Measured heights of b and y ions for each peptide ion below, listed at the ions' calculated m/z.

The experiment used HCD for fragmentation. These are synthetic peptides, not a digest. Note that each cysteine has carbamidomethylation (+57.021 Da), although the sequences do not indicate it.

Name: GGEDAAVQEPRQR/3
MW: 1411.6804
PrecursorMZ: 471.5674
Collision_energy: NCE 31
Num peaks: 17
115.050 13 b2
175.119 5 y1
244.093 8 b3
278.669 19 y4++
303.178 2 y2
343.191 2 y5++
359.120 4 b4
407.220 19 y6++
430.157 2 b5
456.754 48 y7++
492.273 75 y8++
527.791 79 y9++
556.331 8 y4
585.305 100 y10++
649.826 13 y11++
685.374 1 y5
813.433 2 y6

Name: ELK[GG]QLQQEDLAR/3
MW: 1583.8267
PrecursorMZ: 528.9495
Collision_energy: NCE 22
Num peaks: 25
175.119 5 y1
243.134 7 b2
246.156 10 y2
302.158 3 y5++
359.240 10 y3
363.711 5 b5++
366.188 16 y6++
427.740 8 b6++
430.217 16 y7++
474.267 38 y4
485.272 7 b3
486.759 10 y8++
491.769 6 b7++
550.788 8 y9++
556.291 3 b8++
603.310 58 y5
613.330 4 b4
613.804 2 b9++
671.857 49 y10++
726.414 7 b5
728.399 4 y11++
731.368 100 y6
854.473 6 b6
859.427 13 y7
972.511 2 y8

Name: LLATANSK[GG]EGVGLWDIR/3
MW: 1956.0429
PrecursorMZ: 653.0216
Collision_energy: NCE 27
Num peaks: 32
175.119 9 y1
227.175 54 b2
288.203 38 y2
295.158 1 y4++
298.213 12 b3
351.700 2 y5++
399.260 5 b4
403.230 13 y3
457.259 1 b8++
470.297 2 b5
550.291 1 b10++
584.340 2 b6
589.309 36 y4
643.846 7 y10++
671.372 2 b7
687.362 13 y11++
702.393 12 y5
744.384 15 y12++
759.415 78 y6
779.902 20 y13++
830.426 24 y14++
835.431 1 b15++
858.483 11 y7
865.945 100 y15++
915.505 37 y8
922.487 14 y16++
1042.553 2 b9
1044.547 28 y9
1099.574 2 b10
1286.685 5 y10
1373.717 6 y11
1487.760 2 y12

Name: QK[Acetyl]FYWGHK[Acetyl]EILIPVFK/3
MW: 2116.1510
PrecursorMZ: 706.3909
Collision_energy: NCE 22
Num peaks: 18
147.113 3 y1
294.181 6 y2
299.171 7 b2
490.302 21 y4
495.235 4 b7++
603.386 10 y5
633.384 5 y10++
644.809 5 b9++
661.895 54 y11++
701.351 6 b10++
716.471 16 y6
754.935 60 y12++
757.893 14 b11++
814.435 13 b12++
829.555 5 y7
836.466 44 y13++
910.001 100 y14++
958.597 11 y8